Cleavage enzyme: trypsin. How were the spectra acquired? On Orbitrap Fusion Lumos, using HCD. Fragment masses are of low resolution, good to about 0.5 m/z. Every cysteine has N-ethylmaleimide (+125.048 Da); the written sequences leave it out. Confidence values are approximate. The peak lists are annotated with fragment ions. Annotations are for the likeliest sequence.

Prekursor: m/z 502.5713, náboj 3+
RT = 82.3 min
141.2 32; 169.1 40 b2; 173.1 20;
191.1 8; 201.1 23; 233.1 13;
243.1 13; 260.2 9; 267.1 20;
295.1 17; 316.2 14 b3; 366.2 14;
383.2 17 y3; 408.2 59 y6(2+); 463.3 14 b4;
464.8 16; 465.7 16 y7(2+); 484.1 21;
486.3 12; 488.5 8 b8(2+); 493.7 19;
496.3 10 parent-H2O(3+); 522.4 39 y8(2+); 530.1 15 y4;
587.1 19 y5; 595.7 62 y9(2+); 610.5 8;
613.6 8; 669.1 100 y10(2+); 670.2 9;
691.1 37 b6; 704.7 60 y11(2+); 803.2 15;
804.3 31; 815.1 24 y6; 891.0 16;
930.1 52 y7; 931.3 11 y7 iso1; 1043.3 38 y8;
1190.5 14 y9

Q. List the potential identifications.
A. PAFFIDCGFHAR
Conf.: 0.99

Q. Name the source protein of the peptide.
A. Carboxypeptidase B (Cpb1, B2RS76), residues 165 to 176.

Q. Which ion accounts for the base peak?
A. Ion y10(2+) is the peak at m/z 669.1: the last 10 residues (FFIDCGFHAR), charge 2+.

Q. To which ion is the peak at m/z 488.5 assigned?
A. Ion: b8(2+). m/z: 488.5. Corresponds to the first 8 residues (PAFFIDCG), charge 2+.